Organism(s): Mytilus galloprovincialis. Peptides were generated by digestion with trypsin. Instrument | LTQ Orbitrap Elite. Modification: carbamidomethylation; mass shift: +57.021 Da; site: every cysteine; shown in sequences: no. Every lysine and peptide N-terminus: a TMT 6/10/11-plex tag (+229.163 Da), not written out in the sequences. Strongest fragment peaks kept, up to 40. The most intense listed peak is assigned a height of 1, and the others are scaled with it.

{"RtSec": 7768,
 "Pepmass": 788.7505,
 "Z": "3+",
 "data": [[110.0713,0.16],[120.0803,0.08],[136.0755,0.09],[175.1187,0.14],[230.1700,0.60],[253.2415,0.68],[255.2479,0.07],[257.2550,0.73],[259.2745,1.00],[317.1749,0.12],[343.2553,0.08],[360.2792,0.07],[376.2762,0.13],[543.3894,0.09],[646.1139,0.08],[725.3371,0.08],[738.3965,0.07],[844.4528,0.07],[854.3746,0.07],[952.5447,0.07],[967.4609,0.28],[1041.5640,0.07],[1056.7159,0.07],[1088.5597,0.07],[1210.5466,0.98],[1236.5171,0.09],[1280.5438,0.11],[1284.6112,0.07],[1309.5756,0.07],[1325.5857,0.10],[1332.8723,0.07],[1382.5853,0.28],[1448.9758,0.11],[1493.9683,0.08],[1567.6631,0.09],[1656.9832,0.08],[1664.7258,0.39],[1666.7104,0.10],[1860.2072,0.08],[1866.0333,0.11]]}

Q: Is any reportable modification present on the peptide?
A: Yes, it is modified: deamidation on N7.

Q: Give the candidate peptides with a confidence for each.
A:
1) LKPNAGN[Deamidated]GADLENYSWR, 98%

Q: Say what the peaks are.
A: immonium Y 136.0755, y1 175.1187, whole tag 230.1700, b1 343.2553, y5 725.3371, y6 854.3746, y7 967.4609, y10 1210.5466, y11 1325.5857, y12 1382.5853, y14 1567.6631, y15 1664.7258

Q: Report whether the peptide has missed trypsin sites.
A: No missed cleavages.

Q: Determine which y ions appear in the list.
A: y1, y5, y6, y7, y10, y11, y12, y14 and y15.

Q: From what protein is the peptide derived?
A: Nuclear migration protein nudC (MGAL_10B074680, A0A8B6GXZ3), residues 161 to 177.

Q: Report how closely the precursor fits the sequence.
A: A theoretical m/z of 788.7498 puts the error at +0.9 ppm.